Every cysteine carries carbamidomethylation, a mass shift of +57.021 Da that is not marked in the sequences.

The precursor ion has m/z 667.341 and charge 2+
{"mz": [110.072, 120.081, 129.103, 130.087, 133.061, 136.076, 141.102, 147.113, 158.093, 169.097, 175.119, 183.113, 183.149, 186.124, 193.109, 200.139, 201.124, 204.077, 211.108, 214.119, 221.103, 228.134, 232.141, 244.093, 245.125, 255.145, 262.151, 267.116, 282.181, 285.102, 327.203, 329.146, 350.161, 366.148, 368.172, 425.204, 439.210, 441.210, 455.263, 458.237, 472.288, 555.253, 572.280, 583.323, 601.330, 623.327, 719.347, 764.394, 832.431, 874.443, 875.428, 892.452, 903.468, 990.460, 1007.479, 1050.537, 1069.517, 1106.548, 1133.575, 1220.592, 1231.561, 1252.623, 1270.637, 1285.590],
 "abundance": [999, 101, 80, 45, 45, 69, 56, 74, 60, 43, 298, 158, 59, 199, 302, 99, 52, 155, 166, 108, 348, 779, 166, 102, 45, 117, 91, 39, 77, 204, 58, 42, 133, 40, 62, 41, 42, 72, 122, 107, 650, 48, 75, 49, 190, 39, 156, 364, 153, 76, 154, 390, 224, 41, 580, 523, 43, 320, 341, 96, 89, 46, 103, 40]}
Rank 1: INVDQYEPISR 99%
Elemental formula: C58H92N16O20
Share of listed intensity explained: 51%
Backbone bonds with an ion: 9 of 10
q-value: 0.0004
Protein match: Serine/threonine-protein kinase RIO1 (LOC118272686, A0A2H1WG08)
Protein positions: 89-99
Organism: Spodoptera frugiperda
Neutral mass: 1332.667 Da
Interpreted peaks: 228.134: b2, 472.288: y4, 1007.479: y8, 892.452: y7, 764.394: y6, 1106.548: y9, 175.119: y1, 186.124: int(NV-28), 601.330: y5, 211.108: b2-17, 183.113: int(IS-18), 875.428: y7-17, 455.263: y4-17, 214.119: int(NV), 244.093: int(DQ), 200.139: a2, 1220.592: y10, 262.151: y2, 874.443: y7-18, 136.076: imm(Y), 158.093: y1-17, 327.203: b3, 201.124: int(IS), 583.323: y5-18, 245.125: y2-17, 329.146: int(NVD), 990.460: y8-17, 425.204: b4-17

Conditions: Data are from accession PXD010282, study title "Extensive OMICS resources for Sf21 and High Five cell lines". Species in the dataset: Spodoptera frugiperda and Trichoplusia ni. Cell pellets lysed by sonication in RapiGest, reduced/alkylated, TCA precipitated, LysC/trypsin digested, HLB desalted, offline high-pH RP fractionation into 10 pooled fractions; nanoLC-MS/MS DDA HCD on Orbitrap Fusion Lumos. Sample conditions: strain: Sf21; material: cells; extract: tryptic peptides, high pH reversed-phase prefractionated; method: MaxQuant Andromeda peak list, HCD FTMS. The enzyme used for digestion was trypsin. Fragments with a clear isotope pattern were recalculated as singly charged ions.